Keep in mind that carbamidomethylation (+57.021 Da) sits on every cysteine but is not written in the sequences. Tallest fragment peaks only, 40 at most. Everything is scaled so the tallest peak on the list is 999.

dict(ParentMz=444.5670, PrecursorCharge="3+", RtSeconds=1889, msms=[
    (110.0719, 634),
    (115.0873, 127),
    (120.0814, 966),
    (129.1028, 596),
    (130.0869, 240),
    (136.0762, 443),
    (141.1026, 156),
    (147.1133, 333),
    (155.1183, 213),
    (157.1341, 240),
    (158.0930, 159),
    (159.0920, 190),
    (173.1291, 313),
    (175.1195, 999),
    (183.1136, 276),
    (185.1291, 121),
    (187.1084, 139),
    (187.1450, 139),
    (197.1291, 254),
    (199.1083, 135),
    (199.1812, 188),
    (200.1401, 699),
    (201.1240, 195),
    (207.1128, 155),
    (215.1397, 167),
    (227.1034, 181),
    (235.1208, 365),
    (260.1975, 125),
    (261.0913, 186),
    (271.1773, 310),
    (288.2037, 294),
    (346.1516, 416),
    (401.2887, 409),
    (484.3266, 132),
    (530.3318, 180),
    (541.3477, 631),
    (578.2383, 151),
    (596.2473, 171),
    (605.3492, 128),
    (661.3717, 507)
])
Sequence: HPEYSIGM[+15.9949]LLR (prob. 0.99)
Elemental formula: C59H94N16O17S
Calculated monoisotopic mass: 1330.6704 Da
Precursor error: +6.6 ppm
Bond coverage: 5 of 10
Taxon: Cavia porcellus
Measured neutral mass: 1330.679 Da
Annotated peaks:
y1: 175.1195
y2: 288.2037
y3: 401.2887
y5: 605.3492
b2: 235.1208
y1-NH3: 158.0930
y2-NH3: 271.1773
y4-CH4SO: 484.3266
y5-CH4SO: 541.3477
b3-H2O: 346.1516
b5-H2O: 596.2473
imm. H: 110.0719
imm. Y: 136.0762

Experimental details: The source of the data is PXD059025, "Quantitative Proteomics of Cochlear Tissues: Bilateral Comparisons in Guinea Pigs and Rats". Species listed for the study: Rattus norvegicus and Cavia porcellus. Whole cochlea protein extraction, SDS-PAGE separation (about 90 µg protein), in-gel trypsin digestion of gel slices; nanoLC (UltiMate 3000) on Q Exactive Orbitrap, data-dependent top-10 MS/MS, label-free. The sample: run type: fraction series; material: cochlea (whole tissue); health: healthy; extract: SDS-PAGE in-gel trypsin digest; fraction: gel slice 4. The digestion used trypsin. The instrument was Q Exactive, and the fragmentation method was HCD.